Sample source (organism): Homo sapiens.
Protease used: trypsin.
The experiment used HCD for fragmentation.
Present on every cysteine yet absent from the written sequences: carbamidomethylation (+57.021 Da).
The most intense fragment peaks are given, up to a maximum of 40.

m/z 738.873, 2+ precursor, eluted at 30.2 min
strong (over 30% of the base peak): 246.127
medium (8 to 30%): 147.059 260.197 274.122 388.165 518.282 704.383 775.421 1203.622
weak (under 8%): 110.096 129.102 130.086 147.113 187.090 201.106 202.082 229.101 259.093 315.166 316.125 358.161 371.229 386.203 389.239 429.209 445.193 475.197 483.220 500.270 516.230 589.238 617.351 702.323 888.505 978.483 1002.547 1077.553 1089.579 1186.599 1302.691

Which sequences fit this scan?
{"(carb)-MVNSNLASVEELK": "almost certain"}

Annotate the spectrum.
y1: 147.113
y2: 260.197
y3: 389.239
y4: 518.282
y5: 617.351
y6: 704.383
y7: 775.421
y8: 888.505
y9: 1002.547
y10: 1089.579
y11: 1203.622
y12: 1302.691
b2: 274.122
b3: 388.165
b4: 475.197
b5: 589.238
b6: 702.323
y1-H2O: 129.102
y1-NH3: 130.086
y3-H2O: 371.229
y4-H2O: 500.270
y11-NH3: 1186.599
a1: 147.059
a2: 246.127
int. NS: 202.082
int. EE: 259.093
int. SNL: 315.166
int. NSN: 316.125
int. VEE: 358.161
int. SNLA: 386.203
int. NSNL: 429.209
int. SVEE: 445.193

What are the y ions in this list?
y1, y2, y3, y4, y5, y6, y7, y8, y9, y10, y11 and y12.